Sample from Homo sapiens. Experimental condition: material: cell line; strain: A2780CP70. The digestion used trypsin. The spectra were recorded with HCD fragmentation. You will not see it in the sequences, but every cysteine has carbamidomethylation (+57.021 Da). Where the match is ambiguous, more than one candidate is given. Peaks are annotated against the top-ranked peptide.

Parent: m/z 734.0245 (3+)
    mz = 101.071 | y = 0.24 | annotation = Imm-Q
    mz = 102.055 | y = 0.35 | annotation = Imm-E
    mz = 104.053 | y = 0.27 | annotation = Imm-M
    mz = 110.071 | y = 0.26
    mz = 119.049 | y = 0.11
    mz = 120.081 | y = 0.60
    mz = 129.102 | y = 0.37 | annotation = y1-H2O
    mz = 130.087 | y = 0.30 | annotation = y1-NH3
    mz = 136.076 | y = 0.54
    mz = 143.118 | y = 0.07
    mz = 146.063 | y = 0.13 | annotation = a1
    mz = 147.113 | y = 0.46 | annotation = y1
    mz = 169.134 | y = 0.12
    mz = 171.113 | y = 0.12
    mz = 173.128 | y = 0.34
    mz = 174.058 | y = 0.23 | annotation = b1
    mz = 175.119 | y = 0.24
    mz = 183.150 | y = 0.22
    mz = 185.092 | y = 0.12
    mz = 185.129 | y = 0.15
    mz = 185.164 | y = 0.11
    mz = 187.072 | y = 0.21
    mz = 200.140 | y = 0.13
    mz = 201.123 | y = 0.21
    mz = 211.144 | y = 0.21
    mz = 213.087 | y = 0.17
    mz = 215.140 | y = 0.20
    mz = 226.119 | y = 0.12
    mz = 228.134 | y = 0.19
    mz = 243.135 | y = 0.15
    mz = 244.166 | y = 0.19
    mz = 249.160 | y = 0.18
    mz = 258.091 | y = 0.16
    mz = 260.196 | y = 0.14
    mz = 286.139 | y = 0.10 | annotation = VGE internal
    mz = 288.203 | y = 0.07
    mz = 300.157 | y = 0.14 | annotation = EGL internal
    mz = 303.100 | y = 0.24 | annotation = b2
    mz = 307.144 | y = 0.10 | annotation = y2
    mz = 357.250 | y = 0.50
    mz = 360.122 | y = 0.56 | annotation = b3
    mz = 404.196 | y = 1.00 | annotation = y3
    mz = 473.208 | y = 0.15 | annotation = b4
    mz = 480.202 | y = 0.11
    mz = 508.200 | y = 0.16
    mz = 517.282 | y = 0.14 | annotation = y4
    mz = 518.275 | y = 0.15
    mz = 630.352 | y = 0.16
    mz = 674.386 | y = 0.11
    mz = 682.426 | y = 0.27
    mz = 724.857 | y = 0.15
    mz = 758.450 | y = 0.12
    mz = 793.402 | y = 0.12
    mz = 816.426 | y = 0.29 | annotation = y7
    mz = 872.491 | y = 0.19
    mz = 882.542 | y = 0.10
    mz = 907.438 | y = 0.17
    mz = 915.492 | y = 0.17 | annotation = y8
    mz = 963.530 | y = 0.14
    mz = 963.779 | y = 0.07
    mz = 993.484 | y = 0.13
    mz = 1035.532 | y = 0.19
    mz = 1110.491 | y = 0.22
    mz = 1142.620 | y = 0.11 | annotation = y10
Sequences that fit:
1) [Acetyl]-MEGLEENGGVVQVGELLPCK: 99%
Mass error: -1.6 ppm
Explained intensity: 39%
Bond coverage: 11 of 19
Protein: Zinc finger C2HC domain-containing protein 1A (ZC2HC1A, Q96GY0)
Taxon: Homo sapiens
Neutral mass: 2199.052 Da